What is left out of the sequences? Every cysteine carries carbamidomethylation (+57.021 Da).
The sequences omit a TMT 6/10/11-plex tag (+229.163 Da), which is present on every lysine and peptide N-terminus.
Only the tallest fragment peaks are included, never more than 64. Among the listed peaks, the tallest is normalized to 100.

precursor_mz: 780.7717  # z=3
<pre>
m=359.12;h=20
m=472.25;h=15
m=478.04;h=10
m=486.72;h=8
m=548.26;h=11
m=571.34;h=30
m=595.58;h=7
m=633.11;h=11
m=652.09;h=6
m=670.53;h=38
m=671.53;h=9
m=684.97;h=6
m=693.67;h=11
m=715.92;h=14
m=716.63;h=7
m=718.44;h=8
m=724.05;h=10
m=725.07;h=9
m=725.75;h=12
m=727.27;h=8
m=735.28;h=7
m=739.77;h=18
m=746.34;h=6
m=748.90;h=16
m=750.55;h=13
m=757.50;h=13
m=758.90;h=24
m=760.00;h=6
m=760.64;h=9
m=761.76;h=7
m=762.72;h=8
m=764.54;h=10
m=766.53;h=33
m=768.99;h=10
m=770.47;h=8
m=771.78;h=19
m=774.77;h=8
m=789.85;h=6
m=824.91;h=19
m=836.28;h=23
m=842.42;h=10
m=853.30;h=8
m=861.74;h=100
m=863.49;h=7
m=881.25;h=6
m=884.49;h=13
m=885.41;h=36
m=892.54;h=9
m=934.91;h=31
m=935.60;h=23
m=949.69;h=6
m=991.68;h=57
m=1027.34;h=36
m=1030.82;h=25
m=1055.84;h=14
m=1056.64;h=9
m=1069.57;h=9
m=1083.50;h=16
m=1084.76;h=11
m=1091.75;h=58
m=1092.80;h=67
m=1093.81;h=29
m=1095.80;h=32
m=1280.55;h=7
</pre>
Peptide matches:
  EIVVSNTAGGAPLRLCANLR	99%
Elemental formula: C97[13C]4H175N30[15N]O30S; Theoretical neutral mass: 2339.2946 Da; Precursor error: -0.6 ppm; Protein match: Protein transport protein SEC24 (SEC24, P40482); Residues: 689-708; Organism: Saccharomyces cerevisiae
Ions assigned:
y5 633.11
y6 746.34
y13²⁺ 684.97
y14²⁺ 735.28
y16²⁺ 836.28
y17²⁺ 885.41
y19²⁺ 991.68
b1 359.12
b2 472.25
b3 571.34
b4 670.53
b5 757.50
b18²⁺ 1027.34
y7-H2O 884.49
y18²⁺ or b16²⁺ 934.91
b19²⁺ or b9-NH3 1083.50
precursor-H2O³⁺ 774.77
b4+i 671.53

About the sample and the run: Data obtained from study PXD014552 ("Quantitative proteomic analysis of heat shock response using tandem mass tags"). Sample origin: Saccharomyces cerevisiae. Conditions of this sample: run type: fraction series; method: TMT 2-plex, multinotch SPS-MS3, Orbitrap Fusion; fraction: super-fraction 9. MS2 resolution: low (0.5 m/z tolerance).